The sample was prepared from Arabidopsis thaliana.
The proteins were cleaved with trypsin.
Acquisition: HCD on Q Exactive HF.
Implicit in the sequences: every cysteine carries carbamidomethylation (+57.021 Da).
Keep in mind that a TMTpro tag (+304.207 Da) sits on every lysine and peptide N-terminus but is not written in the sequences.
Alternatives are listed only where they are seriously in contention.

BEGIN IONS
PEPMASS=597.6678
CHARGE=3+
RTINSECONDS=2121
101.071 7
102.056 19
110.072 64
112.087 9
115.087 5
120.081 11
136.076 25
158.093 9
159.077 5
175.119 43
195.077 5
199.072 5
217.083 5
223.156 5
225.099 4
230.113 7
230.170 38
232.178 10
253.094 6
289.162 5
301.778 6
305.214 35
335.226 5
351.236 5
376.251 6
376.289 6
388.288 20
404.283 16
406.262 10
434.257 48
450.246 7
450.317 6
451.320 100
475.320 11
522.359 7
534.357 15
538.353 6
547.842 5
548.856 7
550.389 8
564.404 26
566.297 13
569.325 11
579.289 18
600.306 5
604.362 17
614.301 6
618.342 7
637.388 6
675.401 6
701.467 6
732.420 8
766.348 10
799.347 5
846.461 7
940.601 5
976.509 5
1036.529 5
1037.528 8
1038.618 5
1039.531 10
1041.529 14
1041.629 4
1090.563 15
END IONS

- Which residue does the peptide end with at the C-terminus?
  Lysine, i.e. K.

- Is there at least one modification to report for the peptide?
  No, none.

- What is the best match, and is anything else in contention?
  VAEAGNEDHIK
Assignment confidence: secure

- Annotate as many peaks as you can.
  102.056,imm E
110.072,imm H
305.214,cleaved tag
351.236,y3++
376.289,a1
404.283,b1
451.320,y1
475.320,b2
564.404,y2
604.362,b3
614.301,b9++
675.401,b4
701.467,y3
732.420,b5
846.461,b6

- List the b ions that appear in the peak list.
  b1, b2, b3, b4, b5, b6 and b9.

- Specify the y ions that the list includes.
  y1, y2 and y3.